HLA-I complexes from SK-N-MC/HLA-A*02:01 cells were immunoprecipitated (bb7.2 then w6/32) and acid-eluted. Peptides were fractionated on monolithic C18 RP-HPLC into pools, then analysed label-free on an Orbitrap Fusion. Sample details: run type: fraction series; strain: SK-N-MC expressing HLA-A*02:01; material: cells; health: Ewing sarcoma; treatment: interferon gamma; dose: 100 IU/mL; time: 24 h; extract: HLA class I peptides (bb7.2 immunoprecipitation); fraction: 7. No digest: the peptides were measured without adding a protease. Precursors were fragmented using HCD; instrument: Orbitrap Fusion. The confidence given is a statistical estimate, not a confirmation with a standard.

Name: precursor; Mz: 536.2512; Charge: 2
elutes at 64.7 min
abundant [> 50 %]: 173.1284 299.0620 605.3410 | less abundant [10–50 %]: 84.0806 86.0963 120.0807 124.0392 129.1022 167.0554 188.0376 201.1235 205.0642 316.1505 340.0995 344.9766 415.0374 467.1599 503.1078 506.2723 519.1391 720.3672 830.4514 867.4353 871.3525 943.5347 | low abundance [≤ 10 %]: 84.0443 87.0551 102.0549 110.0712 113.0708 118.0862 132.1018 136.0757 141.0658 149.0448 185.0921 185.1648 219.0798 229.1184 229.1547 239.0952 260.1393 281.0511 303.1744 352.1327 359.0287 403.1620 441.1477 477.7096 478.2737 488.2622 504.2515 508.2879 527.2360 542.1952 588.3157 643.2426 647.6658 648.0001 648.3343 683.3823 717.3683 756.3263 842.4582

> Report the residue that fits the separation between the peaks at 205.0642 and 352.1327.
The step is 147.0685; phenylalanine (F) has residue mass 147.0684 and matches it.

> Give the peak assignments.
y1 = 118.0862 | y4 = 508.2879 | y5 = 605.3410 | y5^2+ = 303.1744 | y6 = 720.3672 | y7 = 867.4353 | b2 = 205.0642 | b3 = 352.1327 | b4 = 467.1599 | b8^2+ = 477.7096 | y5-NH3 = 588.3157 | b2-CH4SO = 141.0658 | b4-CH4SO = 403.1620 | prec-CH4SO^2+ = 504.2515 | internal-PSFR = 488.2622 | imm F = 120.0807

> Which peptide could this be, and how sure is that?
GM(ox)FDPSFRV (prob. 99%)

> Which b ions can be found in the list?
b2, b3, b4 and b8.

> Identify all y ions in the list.
y1, y4, y5, y6 and y7.

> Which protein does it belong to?
NEDD4-binding protein 1 (N4BP1, O75113), residues 791 to 799.